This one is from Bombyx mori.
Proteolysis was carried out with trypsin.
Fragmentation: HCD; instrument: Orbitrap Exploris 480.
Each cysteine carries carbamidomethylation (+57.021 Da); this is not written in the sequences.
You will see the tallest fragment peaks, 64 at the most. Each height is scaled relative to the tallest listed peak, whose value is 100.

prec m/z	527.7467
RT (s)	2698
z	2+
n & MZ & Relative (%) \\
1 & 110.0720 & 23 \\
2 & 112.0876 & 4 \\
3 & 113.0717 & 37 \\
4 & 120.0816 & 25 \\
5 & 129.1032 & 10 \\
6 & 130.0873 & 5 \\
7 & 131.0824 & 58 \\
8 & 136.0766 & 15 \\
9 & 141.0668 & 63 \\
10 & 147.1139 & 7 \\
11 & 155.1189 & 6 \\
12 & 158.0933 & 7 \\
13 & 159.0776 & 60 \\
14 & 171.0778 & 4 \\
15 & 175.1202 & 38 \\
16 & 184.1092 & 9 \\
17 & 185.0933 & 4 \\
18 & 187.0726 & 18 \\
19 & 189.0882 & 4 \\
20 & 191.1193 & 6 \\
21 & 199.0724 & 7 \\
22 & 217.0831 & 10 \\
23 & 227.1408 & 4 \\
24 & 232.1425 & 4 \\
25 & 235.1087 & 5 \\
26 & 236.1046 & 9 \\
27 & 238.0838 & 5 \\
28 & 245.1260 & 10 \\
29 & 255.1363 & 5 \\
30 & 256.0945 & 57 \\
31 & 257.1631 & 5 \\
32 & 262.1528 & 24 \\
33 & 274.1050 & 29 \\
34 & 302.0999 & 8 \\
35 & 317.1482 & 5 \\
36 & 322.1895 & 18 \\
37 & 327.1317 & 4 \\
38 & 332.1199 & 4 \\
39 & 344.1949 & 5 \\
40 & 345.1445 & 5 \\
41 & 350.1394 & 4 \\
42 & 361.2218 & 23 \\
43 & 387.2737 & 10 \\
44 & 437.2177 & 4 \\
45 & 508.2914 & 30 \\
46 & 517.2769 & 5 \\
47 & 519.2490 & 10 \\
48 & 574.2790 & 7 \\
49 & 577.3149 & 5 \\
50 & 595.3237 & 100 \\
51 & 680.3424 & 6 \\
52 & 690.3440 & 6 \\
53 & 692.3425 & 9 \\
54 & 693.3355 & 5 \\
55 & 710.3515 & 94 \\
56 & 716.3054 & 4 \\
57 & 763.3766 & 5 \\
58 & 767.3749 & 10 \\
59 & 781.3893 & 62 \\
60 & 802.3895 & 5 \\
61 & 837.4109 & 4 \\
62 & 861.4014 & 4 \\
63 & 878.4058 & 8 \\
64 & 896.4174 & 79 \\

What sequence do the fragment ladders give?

Given a precursor m/z of 527.7467 and a charge of 2+, the neutral mass equals 1053.479 Da.

The y series goes from the C-terminus, and its starting value is water plus a proton (19.018):
y1 175.1202: +156.1024 = R
y2 262.1528: +87.0326 = S
y3 361.2218: +99.0690 = V
y4 508.2914: +147.0696 = F
y5 595.3237: +87.0323 = S
y6 710.3515: +115.0278 = D
y7 781.3893: +71.0378 = A
y8 896.4174: +115.0281 = D
MH+ minus the last y ion: 158.07 = a mass that would fit A + S, or G + T

b ladder (N-terminus first), start = proton (1.007):
b2 159.0776: +158.0703 = a mass that would fit A + S, or G + T
b3 274.1050: +115.0274 = D
b4 345.1445: +71.0395 = A

Sequence with mass gaps: <158.0703>DADSFVSR.

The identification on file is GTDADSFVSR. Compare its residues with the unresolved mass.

GT accounts for the 158.0703 gap (calc. 158.069).
Total: 1053.473 Da calculated, 1053.479 Da from the precursor.

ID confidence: 0.99
Matched peaks: 175.1202: y1, 262.1528: y2, 361.2218: y3, 508.2914: y4, 595.3237: y5, 710.3515: y6, 781.3893: y7, 896.4174: y8, 159.0776: b2, 274.1050: b3, 345.1445: b4, 158.0933: y1-NH3, 245.1260: y2-NH3, 344.1949: y3-NH3, 577.3149: y5-H2O, 692.3425: y6-H2O, 763.3766: y7-H2O, 878.4058: y8-H2O, 141.0668: b2-H2O, 256.0945: b3-H2O, 327.1317: b4-H2O, 131.0824: a2, 317.1482: a4, 187.0726: int(DA), 189.0882: int(TD-CO), 199.0724: int(TD-H2O), 217.0831: int(TD), 235.1087: int(SF), 302.0999: int(DAD), 350.1394: int(DSF), 112.0876: immonium R-NH3, 120.0816: immonium F